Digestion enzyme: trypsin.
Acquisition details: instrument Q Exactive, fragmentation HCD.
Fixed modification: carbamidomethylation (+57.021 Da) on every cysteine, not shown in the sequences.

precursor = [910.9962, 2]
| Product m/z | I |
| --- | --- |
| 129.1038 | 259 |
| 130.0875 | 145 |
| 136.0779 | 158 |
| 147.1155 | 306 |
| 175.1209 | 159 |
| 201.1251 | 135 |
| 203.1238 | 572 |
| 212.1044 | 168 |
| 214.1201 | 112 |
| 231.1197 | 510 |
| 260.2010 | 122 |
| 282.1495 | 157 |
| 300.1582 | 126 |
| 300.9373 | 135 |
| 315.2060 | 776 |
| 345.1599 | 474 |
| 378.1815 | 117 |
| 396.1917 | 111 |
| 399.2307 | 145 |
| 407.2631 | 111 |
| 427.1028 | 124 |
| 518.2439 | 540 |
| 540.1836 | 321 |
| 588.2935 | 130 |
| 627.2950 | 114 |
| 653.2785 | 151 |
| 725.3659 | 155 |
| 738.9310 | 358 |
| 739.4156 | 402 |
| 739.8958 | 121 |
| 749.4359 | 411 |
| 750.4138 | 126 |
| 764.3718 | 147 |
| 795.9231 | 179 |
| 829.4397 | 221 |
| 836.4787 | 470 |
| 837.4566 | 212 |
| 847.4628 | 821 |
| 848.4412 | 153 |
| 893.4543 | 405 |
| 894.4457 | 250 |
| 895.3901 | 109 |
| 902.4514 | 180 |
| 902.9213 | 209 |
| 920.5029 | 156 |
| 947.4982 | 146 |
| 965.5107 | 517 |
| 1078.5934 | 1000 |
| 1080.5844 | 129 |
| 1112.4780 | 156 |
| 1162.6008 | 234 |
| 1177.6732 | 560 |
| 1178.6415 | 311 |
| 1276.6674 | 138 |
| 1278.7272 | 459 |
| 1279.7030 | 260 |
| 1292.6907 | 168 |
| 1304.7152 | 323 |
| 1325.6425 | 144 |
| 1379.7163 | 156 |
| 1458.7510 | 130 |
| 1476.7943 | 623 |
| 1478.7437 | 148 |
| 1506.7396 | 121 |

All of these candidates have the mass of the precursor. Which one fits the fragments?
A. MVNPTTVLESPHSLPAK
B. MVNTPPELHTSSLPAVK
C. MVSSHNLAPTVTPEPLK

Selected: A, MVNPTTVLESPHSLPAK.

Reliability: confident, 99%
What each peak is: 1078.59 y10 | 315.21 y3 | 1476.79 y14 | 203.12 a2 | 1177.67 y11 | 965.51 y9 | 231.12 b2 | 345.16 b3 | 836.48 y8 | 1278.73 y12 | 749.44 y7 | 147.12 y1 | 129.10 y1-H2O | 902.45 parent-NH3++ | 795.92 y15++ | 212.10 int(NP) | 282.15 int(PTT-H2O) | 725.37 b7-H2O | 947.50 y9-H2O | 130.09 y1-NH3 | 201.13 y2-NH3 | 300.16 int(PTT) | 1506.74 b14 | 627.30 b6-NH3 | 214.12 int(VN)